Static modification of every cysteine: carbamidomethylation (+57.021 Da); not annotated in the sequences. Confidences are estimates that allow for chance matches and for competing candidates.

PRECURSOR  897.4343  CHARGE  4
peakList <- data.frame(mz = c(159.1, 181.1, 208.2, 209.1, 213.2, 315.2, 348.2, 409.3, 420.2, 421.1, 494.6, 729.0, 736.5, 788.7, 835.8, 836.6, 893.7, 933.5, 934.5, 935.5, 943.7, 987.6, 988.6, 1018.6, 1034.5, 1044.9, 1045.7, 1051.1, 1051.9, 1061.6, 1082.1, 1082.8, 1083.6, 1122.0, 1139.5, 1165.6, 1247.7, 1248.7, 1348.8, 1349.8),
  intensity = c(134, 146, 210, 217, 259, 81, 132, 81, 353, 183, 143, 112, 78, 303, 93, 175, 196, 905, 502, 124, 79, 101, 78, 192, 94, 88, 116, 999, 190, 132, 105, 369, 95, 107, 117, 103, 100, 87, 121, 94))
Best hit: QPPDPPVDVEVHNPTAEAMTITWKPPLYDGGSK
Estimated confidence: 90%
Modified residues: none | Error: -10.3 ppm | Matched intensity: 43% | Cleavages seen: 8 of 32 | Species: Homo sapiens | Neutral mass: 3585.708 Da
Marked peaks: 348.2 is y4 | 836.6 is y8 | 933.5 is y9 | 1061.6 is y10 | 1247.7 is y11 | 1348.8 is y12 | 1082.1 is y20²⁺ | 1139.5 is y21²⁺ | 208.2 is b2-H2O | 209.1 is b2-NH3 | 420.2 is b4-H2O | 159.1 is imm W | 934.5 is y9 iso1 | 1248.7 is y11 iso1 | 1349.8 is y12 iso1

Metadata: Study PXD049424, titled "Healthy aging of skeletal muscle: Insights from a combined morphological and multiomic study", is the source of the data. Origin (species): Homo sapiens. Conditions of this sample: material: skeletal muscle biopsy; clinical group: healthy (no neuromuscular disorder); extract: whole tissue protein lysate, tryptic digest. Proteolysis was carried out with trypsin. The measurements used Orbitrap Fusion Lumos as the mass spectrometer and HCD for fragmentation. Fragment masses are of low resolution, good to about 0.5 m/z.